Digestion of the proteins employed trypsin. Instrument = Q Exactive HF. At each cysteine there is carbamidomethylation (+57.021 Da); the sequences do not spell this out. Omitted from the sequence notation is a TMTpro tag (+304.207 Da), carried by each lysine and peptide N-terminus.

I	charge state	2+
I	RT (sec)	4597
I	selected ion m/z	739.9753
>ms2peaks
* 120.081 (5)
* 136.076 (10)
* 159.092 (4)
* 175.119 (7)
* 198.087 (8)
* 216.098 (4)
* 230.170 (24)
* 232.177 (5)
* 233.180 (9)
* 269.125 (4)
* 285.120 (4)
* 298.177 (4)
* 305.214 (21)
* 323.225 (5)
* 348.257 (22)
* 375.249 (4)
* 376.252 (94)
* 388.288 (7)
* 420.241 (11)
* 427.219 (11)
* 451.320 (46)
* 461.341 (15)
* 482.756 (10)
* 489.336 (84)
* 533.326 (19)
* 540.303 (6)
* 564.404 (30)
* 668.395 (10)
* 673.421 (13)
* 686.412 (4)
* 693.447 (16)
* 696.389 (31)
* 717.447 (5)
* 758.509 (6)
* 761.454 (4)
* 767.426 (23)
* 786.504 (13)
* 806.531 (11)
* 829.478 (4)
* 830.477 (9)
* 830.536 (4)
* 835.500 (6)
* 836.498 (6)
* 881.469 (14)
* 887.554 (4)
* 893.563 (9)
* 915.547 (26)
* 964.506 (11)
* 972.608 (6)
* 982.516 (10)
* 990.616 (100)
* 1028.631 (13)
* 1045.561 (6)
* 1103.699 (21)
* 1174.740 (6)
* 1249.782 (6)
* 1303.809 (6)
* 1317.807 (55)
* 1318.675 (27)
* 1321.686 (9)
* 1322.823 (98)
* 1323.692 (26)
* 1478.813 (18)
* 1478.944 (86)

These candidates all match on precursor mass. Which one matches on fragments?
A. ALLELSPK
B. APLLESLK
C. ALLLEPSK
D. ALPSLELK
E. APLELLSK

D, sequence ALPSLELK. Looking at matched b and y ions, we get 6 for A, 7 for B, 6 for C, 13 for D and 5 for E.

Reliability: 99%
Annotation:
451.320  y1
564.404  y2
693.447  y3
806.531  y4
893.563  y5
990.616  y6
1103.699  y7
376.252  b1
489.336  b2
673.421  b4
786.504  b5
915.547  b6
1028.631  b7
972.608  y6-H2O
348.257  a1
461.341  a2
758.509  a5
887.554  a6
1478.944  precursor
298.177  LPS internal
427.219  PSLE internal
540.303  PSLEL internal
305.214  cleaved tag